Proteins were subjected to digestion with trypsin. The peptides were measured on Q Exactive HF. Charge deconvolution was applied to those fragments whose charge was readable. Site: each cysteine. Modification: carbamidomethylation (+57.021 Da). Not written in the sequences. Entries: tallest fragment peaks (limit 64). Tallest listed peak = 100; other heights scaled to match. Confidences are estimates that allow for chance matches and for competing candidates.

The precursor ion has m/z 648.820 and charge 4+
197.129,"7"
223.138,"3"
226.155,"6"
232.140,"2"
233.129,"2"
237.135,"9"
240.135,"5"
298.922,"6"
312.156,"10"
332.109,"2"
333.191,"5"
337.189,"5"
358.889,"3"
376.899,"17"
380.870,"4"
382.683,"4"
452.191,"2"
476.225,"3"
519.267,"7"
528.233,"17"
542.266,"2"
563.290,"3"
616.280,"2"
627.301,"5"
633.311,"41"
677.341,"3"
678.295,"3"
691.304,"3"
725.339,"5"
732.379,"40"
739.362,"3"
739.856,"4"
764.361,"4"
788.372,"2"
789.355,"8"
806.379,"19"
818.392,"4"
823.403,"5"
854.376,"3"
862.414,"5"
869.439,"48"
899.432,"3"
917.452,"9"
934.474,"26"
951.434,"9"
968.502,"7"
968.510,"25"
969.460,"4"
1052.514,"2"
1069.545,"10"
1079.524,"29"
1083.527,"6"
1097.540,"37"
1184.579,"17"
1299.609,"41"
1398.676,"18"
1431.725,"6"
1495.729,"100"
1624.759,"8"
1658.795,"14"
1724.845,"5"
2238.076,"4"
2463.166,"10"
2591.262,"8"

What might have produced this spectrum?
KPEHANEKYPVDTDVHVNWTGR
Estimated confidence: 99%
Competing matches: none

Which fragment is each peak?
ion	m/z
int. PV	197.129
b2+	226.155
y2+	232.140
int. VH	237.135
int. PVD	312.156
int. DTD	332.109
y3+	333.191
b3-H2O+	337.189
int. EHAN	452.191
y4+	519.267
int. PVDTD	528.233
y9++	542.266
b5+	563.290
y5-NH3+	616.280
int. PVDTDV	627.301
y5+	633.311
b6+	677.341
y6+	732.379
y13-H2O++	739.362
y13-NH3++	739.856
b7-H2O+	788.372
b7-NH3+	789.355
b7+	806.379
b15++	862.414
y7+	869.439
b8-NH3+	917.452
b8+	934.474
y8+	968.510
a9+	1069.545
b9-H2O+	1079.524
y9+	1083.527
b9+	1097.540
y10+	1184.579
y11+	1299.609
y12+	1398.676
y13+	1495.729
b14+	1624.759
y14+	1658.795
y19+	2238.076

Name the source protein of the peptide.
6-phosphogluconate dehydrogenase, decarboxylating (VDGE_04413, A0A444S3I9), residues 488 to 509; the same sequence is also encoded elsewhere (other genes: 1).

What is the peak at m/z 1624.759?
Identity of m/z 1624.759: b14+ - the first 14 residues (KPEHANEKYPVDTD), charge 1+.

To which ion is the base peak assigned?
m/z 1495.729 = y13+; the last 13 residues (PVDTDVHVNWTGR), charge 1+.